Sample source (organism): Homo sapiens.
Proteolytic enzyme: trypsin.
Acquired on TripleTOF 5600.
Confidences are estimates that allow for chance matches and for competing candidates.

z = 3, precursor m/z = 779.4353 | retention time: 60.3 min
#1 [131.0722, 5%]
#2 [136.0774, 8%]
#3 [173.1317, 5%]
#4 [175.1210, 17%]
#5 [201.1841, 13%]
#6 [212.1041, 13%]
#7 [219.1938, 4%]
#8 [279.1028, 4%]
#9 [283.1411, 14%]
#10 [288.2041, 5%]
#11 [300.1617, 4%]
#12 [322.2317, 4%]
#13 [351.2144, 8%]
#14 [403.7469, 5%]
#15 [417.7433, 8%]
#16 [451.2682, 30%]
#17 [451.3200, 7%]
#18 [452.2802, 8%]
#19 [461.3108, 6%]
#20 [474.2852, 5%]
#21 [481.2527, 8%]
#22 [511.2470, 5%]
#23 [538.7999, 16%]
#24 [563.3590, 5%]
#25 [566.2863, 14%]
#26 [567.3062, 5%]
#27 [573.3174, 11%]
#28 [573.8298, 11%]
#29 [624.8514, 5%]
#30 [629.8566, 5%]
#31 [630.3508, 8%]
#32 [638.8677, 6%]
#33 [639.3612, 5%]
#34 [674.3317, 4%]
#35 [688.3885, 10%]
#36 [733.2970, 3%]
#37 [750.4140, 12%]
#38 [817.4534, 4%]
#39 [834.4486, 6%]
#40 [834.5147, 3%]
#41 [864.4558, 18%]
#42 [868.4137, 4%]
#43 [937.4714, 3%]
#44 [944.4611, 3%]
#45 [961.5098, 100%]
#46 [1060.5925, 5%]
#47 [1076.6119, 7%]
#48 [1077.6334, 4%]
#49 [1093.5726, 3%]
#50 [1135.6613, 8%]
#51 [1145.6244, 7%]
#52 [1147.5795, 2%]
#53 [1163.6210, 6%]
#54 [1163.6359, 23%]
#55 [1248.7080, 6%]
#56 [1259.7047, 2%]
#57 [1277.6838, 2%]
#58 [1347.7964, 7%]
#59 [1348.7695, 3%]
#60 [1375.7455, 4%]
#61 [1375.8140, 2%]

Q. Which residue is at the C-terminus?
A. Arginine, symbol R.

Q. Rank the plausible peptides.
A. (itraq8)-RFPELESLVPNALDYIR
Confidence: 0.99

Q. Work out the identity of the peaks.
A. 175.1210 -> y1 | 288.2041 -> y2 | 451.2682 -> y3 | 566.2863 -> y4 | 750.4140 -> y6 | 864.4558 -> y7 | 961.5098 -> y8 | 481.2527 -> y8²⁺ | 1060.5925 -> y9 | 461.3108 -> b1 | 417.7433 -> b4²⁺ | 474.2852 -> b5²⁺ | 1076.6119 -> b6 | 538.7999 -> b6²⁺ | 1163.6359 -> b7 | 638.8677 -> b8²⁺ | 1375.8140 -> b9 | 688.3885 -> b9²⁺ | 817.4534 -> b4-NH3 | 1145.6244 -> b7-H2O | 573.3174 -> b7-H2O²⁺ | 1259.7047 -> b8-NH3 | 629.8566 -> b8-H2O²⁺ | 630.3508 -> b8-NH3²⁺ | 1347.7964 -> a9 | 212.1041 -> internal PN | 283.1411 -> internal PNA | 136.0774 -> imm(Y)